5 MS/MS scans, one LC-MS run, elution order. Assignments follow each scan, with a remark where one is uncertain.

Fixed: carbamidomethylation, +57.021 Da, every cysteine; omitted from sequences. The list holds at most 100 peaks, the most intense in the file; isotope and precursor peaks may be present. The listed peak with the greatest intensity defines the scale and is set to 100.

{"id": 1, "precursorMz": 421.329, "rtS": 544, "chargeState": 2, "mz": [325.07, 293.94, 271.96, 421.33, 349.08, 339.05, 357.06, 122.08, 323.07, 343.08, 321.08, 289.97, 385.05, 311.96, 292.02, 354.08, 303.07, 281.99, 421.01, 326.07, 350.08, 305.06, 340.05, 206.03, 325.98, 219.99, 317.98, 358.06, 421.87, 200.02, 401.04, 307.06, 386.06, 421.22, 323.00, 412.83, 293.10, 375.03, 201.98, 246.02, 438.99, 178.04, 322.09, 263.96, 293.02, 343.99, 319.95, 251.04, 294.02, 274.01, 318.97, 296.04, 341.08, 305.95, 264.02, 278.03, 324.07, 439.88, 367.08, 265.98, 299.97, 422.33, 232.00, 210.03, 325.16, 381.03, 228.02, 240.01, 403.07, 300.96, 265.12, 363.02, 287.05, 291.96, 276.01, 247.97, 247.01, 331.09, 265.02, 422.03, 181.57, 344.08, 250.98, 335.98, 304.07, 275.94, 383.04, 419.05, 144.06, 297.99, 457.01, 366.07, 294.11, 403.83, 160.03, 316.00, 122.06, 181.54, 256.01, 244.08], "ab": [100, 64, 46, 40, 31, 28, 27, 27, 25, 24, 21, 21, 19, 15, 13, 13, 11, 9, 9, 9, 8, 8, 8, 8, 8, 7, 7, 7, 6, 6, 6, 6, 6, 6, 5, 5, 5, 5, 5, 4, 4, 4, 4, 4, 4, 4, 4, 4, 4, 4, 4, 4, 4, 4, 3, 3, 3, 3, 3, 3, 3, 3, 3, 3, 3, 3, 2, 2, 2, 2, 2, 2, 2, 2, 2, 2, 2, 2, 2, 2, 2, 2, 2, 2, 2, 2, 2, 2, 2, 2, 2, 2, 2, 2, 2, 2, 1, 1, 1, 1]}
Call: no peptide assigned

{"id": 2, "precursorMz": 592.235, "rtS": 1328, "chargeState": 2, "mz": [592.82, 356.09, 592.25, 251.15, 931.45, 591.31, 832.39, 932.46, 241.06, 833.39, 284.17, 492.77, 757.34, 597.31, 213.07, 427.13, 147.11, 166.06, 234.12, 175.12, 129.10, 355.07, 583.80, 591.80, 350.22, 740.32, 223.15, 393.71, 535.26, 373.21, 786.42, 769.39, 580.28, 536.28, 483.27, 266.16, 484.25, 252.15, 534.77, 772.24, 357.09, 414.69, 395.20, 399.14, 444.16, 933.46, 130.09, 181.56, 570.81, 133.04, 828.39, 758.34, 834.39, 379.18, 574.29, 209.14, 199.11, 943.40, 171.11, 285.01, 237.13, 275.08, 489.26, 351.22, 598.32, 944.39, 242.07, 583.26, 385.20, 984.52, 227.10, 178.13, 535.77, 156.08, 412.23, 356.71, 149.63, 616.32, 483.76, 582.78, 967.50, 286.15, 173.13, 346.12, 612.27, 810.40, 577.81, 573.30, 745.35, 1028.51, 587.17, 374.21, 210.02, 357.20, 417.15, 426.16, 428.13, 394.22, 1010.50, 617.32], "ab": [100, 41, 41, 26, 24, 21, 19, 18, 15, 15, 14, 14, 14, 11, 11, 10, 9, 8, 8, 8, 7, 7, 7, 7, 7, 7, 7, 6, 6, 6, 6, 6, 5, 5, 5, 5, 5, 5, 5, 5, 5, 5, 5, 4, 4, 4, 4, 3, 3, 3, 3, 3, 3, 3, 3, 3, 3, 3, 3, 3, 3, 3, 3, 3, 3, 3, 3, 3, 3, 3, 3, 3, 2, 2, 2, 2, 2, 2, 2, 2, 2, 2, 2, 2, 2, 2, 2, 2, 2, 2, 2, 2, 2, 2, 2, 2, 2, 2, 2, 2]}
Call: unassigned

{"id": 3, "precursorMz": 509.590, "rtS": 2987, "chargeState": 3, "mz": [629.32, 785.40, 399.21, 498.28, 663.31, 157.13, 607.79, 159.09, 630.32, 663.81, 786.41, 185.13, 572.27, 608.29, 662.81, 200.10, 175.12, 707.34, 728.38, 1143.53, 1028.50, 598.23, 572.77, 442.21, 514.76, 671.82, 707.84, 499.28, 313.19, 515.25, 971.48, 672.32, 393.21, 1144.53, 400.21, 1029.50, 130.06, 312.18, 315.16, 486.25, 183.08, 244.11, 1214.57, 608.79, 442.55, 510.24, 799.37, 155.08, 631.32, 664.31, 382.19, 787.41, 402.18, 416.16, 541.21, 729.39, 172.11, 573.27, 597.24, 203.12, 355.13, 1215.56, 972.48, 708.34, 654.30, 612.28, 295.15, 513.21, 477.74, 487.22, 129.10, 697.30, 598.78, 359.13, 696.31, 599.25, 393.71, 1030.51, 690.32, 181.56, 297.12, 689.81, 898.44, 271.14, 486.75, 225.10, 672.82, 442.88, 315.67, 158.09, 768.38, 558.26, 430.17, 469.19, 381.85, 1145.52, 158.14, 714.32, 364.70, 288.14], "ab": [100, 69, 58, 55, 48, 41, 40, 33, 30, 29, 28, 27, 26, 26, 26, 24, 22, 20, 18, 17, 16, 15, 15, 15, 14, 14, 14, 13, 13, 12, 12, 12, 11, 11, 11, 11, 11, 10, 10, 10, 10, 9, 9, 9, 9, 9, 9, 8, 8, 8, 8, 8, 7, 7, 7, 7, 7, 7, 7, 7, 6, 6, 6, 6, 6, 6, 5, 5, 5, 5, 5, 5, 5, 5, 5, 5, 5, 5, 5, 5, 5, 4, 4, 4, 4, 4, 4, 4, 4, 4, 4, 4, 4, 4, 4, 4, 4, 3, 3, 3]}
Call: not identified
Some peaks fit a peptide that may have been co-isolated: LAQANGWGVMVSHR/3 at m/z 509.26, with y1 175.12, b2 185.13, y2 312.18, b3 313.19, y3 399.21, y4 498.28, y5 629.32, y6 728.38, y7 785.40, b10 1028.50

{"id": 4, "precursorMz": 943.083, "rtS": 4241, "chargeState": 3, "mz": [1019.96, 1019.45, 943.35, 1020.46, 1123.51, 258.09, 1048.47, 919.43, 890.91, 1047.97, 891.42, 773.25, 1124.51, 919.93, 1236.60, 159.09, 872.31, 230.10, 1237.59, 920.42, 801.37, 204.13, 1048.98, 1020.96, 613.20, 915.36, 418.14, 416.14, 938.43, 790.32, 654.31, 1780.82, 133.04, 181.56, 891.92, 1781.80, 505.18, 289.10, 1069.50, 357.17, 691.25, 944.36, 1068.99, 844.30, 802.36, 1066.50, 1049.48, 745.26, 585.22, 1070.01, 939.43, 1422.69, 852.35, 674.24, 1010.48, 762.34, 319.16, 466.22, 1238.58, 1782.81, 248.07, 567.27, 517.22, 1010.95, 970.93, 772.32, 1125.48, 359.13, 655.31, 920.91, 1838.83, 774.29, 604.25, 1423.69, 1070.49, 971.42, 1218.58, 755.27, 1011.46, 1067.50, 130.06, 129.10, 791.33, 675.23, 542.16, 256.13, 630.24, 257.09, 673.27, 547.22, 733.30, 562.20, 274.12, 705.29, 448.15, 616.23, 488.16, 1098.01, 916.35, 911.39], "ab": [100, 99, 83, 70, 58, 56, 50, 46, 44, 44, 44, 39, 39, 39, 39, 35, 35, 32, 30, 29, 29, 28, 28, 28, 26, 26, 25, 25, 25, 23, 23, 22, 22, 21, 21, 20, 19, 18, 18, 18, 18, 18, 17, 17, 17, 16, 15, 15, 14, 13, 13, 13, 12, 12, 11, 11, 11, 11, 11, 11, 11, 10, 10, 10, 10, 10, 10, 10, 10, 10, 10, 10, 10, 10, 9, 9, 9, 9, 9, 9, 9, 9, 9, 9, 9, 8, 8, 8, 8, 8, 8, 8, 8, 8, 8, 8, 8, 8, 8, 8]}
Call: no reliable match

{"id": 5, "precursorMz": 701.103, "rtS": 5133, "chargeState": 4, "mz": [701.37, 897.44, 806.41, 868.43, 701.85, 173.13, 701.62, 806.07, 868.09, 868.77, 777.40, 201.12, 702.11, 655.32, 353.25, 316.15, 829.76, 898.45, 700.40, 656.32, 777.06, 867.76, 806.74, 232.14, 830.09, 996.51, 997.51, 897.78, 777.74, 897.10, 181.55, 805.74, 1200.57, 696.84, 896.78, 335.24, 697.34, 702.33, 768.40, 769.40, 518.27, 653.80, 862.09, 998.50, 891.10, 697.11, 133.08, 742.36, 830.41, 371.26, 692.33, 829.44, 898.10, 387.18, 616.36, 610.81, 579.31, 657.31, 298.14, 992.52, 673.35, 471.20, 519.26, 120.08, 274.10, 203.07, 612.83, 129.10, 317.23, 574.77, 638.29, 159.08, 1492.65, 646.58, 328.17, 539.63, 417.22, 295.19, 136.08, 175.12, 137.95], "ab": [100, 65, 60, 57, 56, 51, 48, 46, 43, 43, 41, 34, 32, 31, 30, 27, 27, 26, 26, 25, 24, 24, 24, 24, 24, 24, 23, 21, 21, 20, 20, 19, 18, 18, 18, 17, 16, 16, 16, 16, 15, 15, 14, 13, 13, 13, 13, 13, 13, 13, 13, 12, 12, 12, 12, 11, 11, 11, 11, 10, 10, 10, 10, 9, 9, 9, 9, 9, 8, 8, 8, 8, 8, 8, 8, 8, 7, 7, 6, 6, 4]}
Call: unknown

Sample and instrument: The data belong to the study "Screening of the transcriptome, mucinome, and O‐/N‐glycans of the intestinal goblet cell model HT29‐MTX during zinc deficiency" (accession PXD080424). Material from Homo sapiens was analysed. Lysate or supernatant filtered and concentrated; mucins enriched with StcE(E447D) beads, eluted in SDC, reduced and alkylated, digested with mucinase SmE then trypsin, desalted on Strata-X SPE; label-free LC-MS/MS on an Orbitrap Eclipse. The enzyme used for digestion was trypsin. Instrument: Orbitrap Eclipse; fragmentation: HCD.